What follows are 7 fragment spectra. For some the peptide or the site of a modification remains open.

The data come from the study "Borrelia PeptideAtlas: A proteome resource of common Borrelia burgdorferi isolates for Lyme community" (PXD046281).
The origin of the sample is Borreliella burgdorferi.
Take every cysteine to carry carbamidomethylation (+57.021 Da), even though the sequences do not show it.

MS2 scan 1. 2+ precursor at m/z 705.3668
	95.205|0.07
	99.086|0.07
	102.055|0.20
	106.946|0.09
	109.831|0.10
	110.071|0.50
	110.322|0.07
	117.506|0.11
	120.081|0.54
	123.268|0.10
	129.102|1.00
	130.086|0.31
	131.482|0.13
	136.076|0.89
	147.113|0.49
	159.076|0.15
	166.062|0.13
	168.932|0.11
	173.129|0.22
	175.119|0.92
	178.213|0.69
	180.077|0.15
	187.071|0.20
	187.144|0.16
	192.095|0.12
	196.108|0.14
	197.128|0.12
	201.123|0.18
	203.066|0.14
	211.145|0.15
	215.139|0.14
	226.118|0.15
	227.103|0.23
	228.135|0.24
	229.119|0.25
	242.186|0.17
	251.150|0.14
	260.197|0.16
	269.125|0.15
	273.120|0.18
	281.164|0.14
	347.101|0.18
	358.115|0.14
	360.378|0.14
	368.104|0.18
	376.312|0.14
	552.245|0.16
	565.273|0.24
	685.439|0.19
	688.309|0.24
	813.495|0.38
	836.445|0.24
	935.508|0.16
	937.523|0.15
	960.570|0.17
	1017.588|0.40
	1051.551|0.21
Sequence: unassigned

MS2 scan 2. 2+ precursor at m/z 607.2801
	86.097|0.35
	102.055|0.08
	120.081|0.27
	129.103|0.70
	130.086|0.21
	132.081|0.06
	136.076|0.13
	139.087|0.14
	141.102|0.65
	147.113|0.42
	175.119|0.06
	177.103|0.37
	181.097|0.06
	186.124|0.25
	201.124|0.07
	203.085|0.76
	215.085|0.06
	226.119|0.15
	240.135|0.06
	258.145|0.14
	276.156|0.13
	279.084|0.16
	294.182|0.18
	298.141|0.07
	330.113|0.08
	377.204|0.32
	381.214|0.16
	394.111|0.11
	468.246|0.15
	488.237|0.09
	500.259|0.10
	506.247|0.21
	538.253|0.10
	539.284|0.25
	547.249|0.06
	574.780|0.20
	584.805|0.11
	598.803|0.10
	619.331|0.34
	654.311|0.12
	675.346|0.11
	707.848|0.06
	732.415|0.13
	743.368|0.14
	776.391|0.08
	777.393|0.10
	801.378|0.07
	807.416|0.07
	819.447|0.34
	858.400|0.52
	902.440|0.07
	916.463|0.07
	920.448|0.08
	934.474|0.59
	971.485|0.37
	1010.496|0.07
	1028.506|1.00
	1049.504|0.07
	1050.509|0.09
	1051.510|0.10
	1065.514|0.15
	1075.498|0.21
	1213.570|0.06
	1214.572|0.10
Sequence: M(+15.99)MDSLLETEK with an M+1 precursor, 0.90; else MM(+15.99)DSLLETEK with an M+1 precursor, 0.10
These differ only in where the modification sits.
Chemical formula: C49H85N11O20S2
Monoisotopic mass: 1211.5414 Da
Bonds covered: 9 of 9
Peak assignments under the best match:
	86.097|0.35 [imm L/I]
	102.055|0.08 [imm E]
	120.081|0.27 [?]
	129.103|0.70 [y1-H2O+]
	130.086|0.21 [y1-NH3+]
	132.081|0.06 [?]
	136.076|0.13 [?]
	139.087|0.14 [?]
	141.102|0.65 [?]
	147.113|0.42 [y1+]
	175.119|0.06 [?]
	177.103|0.37 [?]
	181.097|0.06 [?]
	186.124|0.25 [?]
	201.124|0.07 [?]
	203.085|0.76 [?]
	215.085|0.06 [b2-CH4SO+]
	226.119|0.15 [?]
	240.135|0.06 [?]
	258.145|0.14 [y2-H2O+]
	276.156|0.13 [y2+]
	279.084|0.16 [b2+]
	294.182|0.18 [?]
	298.141|0.07 [?]
	330.113|0.08 [b3-CH4SO+]
	377.204|0.32 [y3+]
	381.214|0.16 [?]
	394.111|0.11 [b3+]
	468.246|0.15 [?]
	488.237|0.09 [y4-H2O+]
	500.259|0.10 [?]
	506.247|0.21 [y4+]
	538.253|0.10 [?]
	539.284|0.25 [?]
	547.249|0.06 [?]
	574.780|0.20 [parent-CH4SO++]
	584.805|0.11 [?]
	598.803|0.10 [?]
	619.331|0.34 [y5+]
	654.311|0.12 [?]
	675.346|0.11 [?]
	707.848|0.06 [?]
	732.415|0.13 [y6+]
	743.368|0.14 [?]
	776.391|0.08 [?]
	777.393|0.10 [?]
	801.378|0.07 [?]
	807.416|0.07 [?]
	819.447|0.34 [y7+]
	858.400|0.52 [?]
	902.440|0.07 [?]
	916.463|0.07 [y8-H2O+]
	920.448|0.08 [?]
	934.474|0.59 [y8+]
	971.485|0.37 [?]
	1010.496|0.07 [?]
	1028.506|1.00 [?]
	1049.504|0.07 [?]
	1050.509|0.09 [?]
	1051.510|0.10 [?]
	1065.514|0.15 [y9+]
	1075.498|0.21 [?]
	1213.570|0.06 [?]
	1214.572|0.10 [?]

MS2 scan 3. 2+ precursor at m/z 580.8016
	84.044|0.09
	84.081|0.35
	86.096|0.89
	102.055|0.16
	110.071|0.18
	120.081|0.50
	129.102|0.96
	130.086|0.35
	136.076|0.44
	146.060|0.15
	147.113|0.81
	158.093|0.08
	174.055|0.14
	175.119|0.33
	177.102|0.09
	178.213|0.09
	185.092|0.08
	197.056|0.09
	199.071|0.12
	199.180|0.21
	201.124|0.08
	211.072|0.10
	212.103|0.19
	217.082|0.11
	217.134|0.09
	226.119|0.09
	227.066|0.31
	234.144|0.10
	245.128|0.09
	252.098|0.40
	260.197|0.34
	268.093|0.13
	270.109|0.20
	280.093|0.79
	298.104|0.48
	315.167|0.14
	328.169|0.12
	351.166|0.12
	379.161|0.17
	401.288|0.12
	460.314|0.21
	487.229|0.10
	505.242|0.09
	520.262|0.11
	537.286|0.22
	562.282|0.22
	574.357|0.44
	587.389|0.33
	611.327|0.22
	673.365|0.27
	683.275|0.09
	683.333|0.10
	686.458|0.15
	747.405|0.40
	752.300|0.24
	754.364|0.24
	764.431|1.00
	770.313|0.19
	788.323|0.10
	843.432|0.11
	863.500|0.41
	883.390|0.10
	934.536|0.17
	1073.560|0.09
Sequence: SFN(+0.98)VHN(+0.98)SLLK, 0.99
Chemical formula: C52H81N13O17
Monoisotopic mass: 1159.5873 Da
Bonds covered: 5 of 9
Peak assignments:
	84.044|0.09 [?]
	84.081|0.35 [imm K-NH3]
	86.096|0.89 [imm L/I]
	102.055|0.16 [?]
	110.071|0.18 [imm H]
	120.081|0.50 [imm F]
	129.102|0.96 [y1-H2O+]
	130.086|0.35 [y1-NH3+]
	136.076|0.44 [?]
	146.060|0.15 [?]
	147.113|0.81 [y1+]
	158.093|0.08 [?]
	174.055|0.14 [?]
	175.119|0.33 [?]
	177.102|0.09 [?]
	178.213|0.09 [?]
	185.092|0.08 [?]
	197.056|0.09 [?]
	199.071|0.12 [?]
	199.180|0.21 [?]
	201.124|0.08 [?]
	211.072|0.10 [?]
	212.103|0.19 [?]
	217.082|0.11 [?]
	217.134|0.09 [?]
	226.119|0.09 [?]
	227.066|0.31 [?]
	234.144|0.10 [?]
	245.128|0.09 [?]
	252.098|0.40 [?]
	260.197|0.34 [y2+]
	268.093|0.13 [?]
	270.109|0.20 [?]
	280.093|0.79 [?]
	298.104|0.48 [?]
	315.167|0.14 [?]
	328.169|0.12 [?]
	351.166|0.12 [?]
	379.161|0.17 [?]
	401.288|0.12 [?]
	460.314|0.21 [y4+]
	487.229|0.10 [?]
	505.242|0.09 [?]
	520.262|0.11 [?]
	537.286|0.22 [y9++]
	562.282|0.22 [?]
	574.357|0.44 [?]
	587.389|0.33 [?]
	611.327|0.22 [?]
	673.365|0.27 [?]
	683.275|0.09 [b6-H2O+]
	683.333|0.10 [?]
	686.458|0.15 [?]
	747.405|0.40 [?]
	752.300|0.24 [?]
	754.364|0.24 [?]
	764.431|1.00 [?]
	770.313|0.19 [b7-H2O+]
	788.323|0.10 [b7+]
	843.432|0.11 [?]
	863.500|0.41 [?]
	883.390|0.10 [b8-H2O+]
	934.536|0.17 [?]
	1073.560|0.09 [y9+]

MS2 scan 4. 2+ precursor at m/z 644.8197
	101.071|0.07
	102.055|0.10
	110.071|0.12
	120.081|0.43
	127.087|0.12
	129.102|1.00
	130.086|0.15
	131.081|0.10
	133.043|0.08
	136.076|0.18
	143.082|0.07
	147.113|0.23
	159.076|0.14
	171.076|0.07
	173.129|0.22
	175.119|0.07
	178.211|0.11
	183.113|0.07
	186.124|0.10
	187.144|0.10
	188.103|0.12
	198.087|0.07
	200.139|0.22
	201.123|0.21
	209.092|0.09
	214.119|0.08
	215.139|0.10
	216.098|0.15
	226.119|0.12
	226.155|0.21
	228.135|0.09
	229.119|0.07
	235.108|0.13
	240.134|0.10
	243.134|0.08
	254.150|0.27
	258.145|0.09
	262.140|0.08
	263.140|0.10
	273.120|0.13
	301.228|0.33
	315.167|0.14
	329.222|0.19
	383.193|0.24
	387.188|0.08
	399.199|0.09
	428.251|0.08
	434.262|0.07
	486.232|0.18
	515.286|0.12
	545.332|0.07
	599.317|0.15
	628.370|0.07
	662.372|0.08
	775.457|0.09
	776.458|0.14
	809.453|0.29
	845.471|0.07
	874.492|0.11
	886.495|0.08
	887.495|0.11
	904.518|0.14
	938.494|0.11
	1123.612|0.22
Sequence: no reliable match

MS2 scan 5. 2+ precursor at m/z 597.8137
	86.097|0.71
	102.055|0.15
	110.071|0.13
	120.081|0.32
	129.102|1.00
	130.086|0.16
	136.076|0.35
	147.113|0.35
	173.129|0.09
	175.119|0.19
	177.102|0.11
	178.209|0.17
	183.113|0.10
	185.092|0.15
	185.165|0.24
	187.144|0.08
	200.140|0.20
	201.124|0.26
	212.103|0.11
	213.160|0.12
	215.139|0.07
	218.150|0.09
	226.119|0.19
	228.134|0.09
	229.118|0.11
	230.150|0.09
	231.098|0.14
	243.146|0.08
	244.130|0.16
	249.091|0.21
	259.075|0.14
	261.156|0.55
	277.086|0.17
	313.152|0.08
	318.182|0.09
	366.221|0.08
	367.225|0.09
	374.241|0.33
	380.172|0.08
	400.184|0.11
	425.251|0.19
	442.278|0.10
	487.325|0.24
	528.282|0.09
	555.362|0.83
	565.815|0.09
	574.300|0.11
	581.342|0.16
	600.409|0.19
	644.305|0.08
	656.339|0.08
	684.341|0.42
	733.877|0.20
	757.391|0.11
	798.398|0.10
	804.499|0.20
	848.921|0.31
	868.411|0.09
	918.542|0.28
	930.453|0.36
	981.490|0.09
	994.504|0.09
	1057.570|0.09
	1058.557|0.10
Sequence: M(+15.99)ENGFLLINK, 0.99
Chemical formula: C53H87N13O16S
Monoisotopic mass: 1193.6114 Da
Bonds covered: 7 of 9
Peak assignments:
	86.097|0.71 [imm L/I]
	102.055|0.15 [imm E]
	110.071|0.13 [?]
	120.081|0.32 [imm F]
	129.102|1.00 [y1-H2O+]
	130.086|0.16 [y1-NH3+]
	136.076|0.35 [?]
	147.113|0.35 [y1+]
	173.129|0.09 [?]
	175.119|0.19 [?]
	177.102|0.11 [?]
	178.209|0.17 [?]
	183.113|0.10 [?]
	185.092|0.15 [?]
	185.165|0.24 [?]
	187.144|0.08 [?]
	200.140|0.20 [?]
	201.124|0.26 [?]
	212.103|0.11 [?]
	213.160|0.12 [?]
	215.139|0.07 [?]
	218.150|0.09 [?]
	226.119|0.19 [?]
	228.134|0.09 [?]
	229.118|0.11 [?]
	230.150|0.09 [?]
	231.098|0.14 [?]
	243.146|0.08 [y2-H2O+]
	244.130|0.16 [y2-NH3+]
	249.091|0.21 [a2+]
	259.075|0.14 [b2-H2O+]
	261.156|0.55 [y2+]
	277.086|0.17 [b2+]
	313.152|0.08 [?]
	318.182|0.09 [GFL internal]
	366.221|0.08 [?]
	367.225|0.09 [?]
	374.241|0.33 [y3+]
	380.172|0.08 [?]
	400.184|0.11 [?]
	425.251|0.19 [?]
	442.278|0.10 [?]
	487.325|0.24 [y4+]
	528.282|0.09 [?]
	555.362|0.83 [?]
	565.815|0.09 [parent-CH4SO++]
	574.300|0.11 [?]
	581.342|0.16 [?]
	600.409|0.19 [y5+]
	644.305|0.08 [b6-CH4SO+]
	656.339|0.08 [?]
	684.341|0.42 [?]
	733.877|0.20 [?]
	757.391|0.11 [b7-CH4SO+]
	798.398|0.10 [?]
	804.499|0.20 [y7+]
	848.921|0.31 [?]
	868.411|0.09 [?]
	918.542|0.28 [y8+]
	930.453|0.36 [?]
	981.490|0.09 [?]
	994.504|0.09 [?]
	1057.570|0.09 [?]
	1058.557|0.10 [?]

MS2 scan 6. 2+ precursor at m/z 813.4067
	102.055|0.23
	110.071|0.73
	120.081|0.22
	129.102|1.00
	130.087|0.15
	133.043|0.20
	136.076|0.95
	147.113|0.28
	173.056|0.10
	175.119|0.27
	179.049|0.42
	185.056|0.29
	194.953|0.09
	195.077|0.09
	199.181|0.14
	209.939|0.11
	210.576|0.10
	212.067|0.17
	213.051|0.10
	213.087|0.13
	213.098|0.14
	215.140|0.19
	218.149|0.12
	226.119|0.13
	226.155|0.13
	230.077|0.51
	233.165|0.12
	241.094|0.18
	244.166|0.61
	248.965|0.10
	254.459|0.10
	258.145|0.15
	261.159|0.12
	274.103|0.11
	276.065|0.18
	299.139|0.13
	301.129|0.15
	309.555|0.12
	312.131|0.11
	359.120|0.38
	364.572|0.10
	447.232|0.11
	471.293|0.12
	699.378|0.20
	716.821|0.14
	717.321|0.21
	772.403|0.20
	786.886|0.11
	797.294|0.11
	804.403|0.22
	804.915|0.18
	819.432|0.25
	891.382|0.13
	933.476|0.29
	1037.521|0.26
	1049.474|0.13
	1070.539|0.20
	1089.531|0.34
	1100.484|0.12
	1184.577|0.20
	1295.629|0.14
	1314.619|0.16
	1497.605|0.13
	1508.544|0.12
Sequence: no confident match

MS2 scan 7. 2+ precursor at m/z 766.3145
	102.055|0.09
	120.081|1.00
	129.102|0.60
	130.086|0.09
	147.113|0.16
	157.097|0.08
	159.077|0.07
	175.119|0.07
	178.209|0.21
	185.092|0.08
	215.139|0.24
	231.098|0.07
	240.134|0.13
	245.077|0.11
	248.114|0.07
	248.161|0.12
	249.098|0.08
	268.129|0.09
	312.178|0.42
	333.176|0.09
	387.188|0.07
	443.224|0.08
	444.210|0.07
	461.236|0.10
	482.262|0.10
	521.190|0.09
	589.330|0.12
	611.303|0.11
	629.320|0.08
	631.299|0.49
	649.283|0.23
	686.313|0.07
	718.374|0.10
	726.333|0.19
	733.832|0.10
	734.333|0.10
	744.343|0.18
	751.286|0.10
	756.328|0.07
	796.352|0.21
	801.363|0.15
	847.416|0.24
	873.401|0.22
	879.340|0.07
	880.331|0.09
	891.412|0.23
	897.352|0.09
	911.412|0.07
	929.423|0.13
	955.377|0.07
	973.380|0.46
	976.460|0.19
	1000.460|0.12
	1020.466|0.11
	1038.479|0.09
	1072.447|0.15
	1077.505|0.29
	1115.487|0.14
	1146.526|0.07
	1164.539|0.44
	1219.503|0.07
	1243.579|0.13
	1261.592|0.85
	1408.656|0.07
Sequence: (+42.01)-FPS(+79.97)TEEEKQADK with an M+1 precursor, 0.85; else (+42.01)-FPST(+79.97)EEEKQADK with an M+1 precursor, 0.05
These differ only in where the modification sits.
Chemical formula: C62H96N15O28P
Monoisotopic mass: 1529.6287 Da
Bonds covered: 8 of 11
Peak assignments under the best match:
	102.055|0.09 [imm E]
	120.081|1.00 [imm F]
	129.102|0.60 [y1-H2O+]
	130.086|0.09 [y1-NH3+]
	147.113|0.16 [y1+]
	157.097|0.08 [?]
	159.077|0.07 [?]
	175.119|0.07 [?]
	178.209|0.21 [?]
	185.092|0.08 [?]
	215.139|0.24 [?]
	231.098|0.07 [?]
	240.134|0.13 [?]
	245.077|0.11 [?]
	248.114|0.07 [?]
	248.161|0.12 [?]
	249.098|0.08 [?]
	268.129|0.09 [?]
	312.178|0.42 [?]
	333.176|0.09 [y3+]
	387.188|0.07 [EEK internal]
	443.224|0.08 [y4-H2O+]
	444.210|0.07 [y4-NH3+]
	461.236|0.10 [y4+]
	482.262|0.10 [?]
	521.190|0.09 [?]
	589.330|0.12 [y5+]
	611.303|0.11 [?]
	629.320|0.08 [?]
	631.299|0.49 [?]
	649.283|0.23 [?]
	686.313|0.07 [?]
	718.374|0.10 [y6+]
	726.333|0.19 [?]
	733.832|0.10 [?]
	734.333|0.10 [?]
	744.343|0.18 [?]
	751.286|0.10 [?]
	756.328|0.07 [?]
	796.352|0.21 [?]
	801.363|0.15 [?]
	847.416|0.24 [y7+]
	873.401|0.22 [?]
	879.340|0.07 [?]
	880.331|0.09 [?]
	891.412|0.23 [?]
	897.352|0.09 [?]
	911.412|0.07 [?]
	929.423|0.13 [?]
	955.377|0.07 [?]
	973.380|0.46 [?]
	976.460|0.19 [y8+]
	1000.460|0.12 [?]
	1020.466|0.11 [?]
	1038.479|0.09 [?]
	1072.447|0.15 [?]
	1077.505|0.29 [y9+]
	1115.487|0.14 [?]
	1146.526|0.07 [y10-H3PO4+]
	1164.539|0.44 [?]
	1219.503|0.07 [?]
	1243.579|0.13 [y11-H3PO4+]
	1261.592|0.85 [?]
	1408.656|0.07 [?]